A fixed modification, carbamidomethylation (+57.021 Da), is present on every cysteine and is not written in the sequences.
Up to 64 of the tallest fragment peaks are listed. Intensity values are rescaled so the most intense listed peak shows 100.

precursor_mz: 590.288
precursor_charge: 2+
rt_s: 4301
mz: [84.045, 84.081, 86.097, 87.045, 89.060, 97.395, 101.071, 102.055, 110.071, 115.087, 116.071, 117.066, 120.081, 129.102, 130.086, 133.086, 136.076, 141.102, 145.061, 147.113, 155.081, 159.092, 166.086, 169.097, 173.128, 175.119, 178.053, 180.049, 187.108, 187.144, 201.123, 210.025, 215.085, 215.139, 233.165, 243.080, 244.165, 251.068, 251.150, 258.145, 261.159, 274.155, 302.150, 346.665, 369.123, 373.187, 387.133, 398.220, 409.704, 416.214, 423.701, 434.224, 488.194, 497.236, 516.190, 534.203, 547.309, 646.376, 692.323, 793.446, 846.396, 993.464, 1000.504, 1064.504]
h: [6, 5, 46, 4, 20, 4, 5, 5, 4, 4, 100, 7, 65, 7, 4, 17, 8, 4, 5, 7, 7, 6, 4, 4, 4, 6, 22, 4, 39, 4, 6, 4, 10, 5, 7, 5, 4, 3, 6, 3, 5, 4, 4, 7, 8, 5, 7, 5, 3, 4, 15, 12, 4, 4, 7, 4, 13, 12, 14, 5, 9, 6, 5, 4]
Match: LHFFM(+15.99)PGFAP, 98%
PTMs: oxidation on M5 | Chemical formula: C59H78N12O12S | Theoretical neutral mass: 1178.5583 Da | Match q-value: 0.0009 | Specificity: one end was not made by the enzyme | Residues the ladder does not order: L1-H2, F4-M5, P6-G7
Explained peaks: imm. L/I = 86.097; imm. H = 110.071; y1 = 116.071; imm. F = 120.081; internal PG = 155.081; y2-H2O = 169.097; y2 = 187.108; b2 = 251.150; internal PGF = 302.150; b5²⁺ = 346.665; y4-H2O = 373.187; b3 = 398.220; b7²⁺ = 423.701; b8²⁺ = 497.236; b5 = 692.323; b7 = 846.396; b8 = 993.464; b9-CH4SO = 1000.504; b9 = 1064.504

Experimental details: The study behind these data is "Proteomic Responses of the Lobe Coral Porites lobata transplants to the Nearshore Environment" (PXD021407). Origin (species): Porites lobata. Reciprocal transplant experiment with lobe coral colonies from a polluted nearshore site and a less polluted offshore site, testing whether the populations are locally adapted. Fragments of three colonies per population were back- or cross-transplanted for 30 days (4 origin-by-site treatments) and the coral host proteome was compared. Digested with trypsin. Acquisition: HCD on Q Exactive.